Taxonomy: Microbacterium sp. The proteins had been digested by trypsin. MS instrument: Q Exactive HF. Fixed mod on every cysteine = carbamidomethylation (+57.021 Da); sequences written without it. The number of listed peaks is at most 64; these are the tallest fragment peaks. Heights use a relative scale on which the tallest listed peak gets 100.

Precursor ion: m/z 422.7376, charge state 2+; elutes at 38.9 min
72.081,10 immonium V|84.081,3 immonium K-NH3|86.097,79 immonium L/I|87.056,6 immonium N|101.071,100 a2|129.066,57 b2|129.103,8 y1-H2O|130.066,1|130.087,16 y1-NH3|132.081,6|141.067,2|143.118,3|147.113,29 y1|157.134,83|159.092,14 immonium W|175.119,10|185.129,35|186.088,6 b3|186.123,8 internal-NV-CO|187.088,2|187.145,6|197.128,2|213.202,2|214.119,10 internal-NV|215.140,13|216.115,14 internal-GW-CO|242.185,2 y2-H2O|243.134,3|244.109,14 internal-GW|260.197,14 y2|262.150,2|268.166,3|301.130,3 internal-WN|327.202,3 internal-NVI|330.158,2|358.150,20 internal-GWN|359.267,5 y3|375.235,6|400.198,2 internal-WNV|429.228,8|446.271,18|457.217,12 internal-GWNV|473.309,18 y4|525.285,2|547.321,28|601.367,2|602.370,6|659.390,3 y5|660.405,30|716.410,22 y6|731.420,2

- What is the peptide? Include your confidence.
    GAGWNVIK, 99%
Another precursor seems to contribute: AILTAISR (2+, m/z 422.77): y1 175.119, b2 185.129, y2 262.150, y3 375.235, y4 446.271, y5 547.321, y6 660.405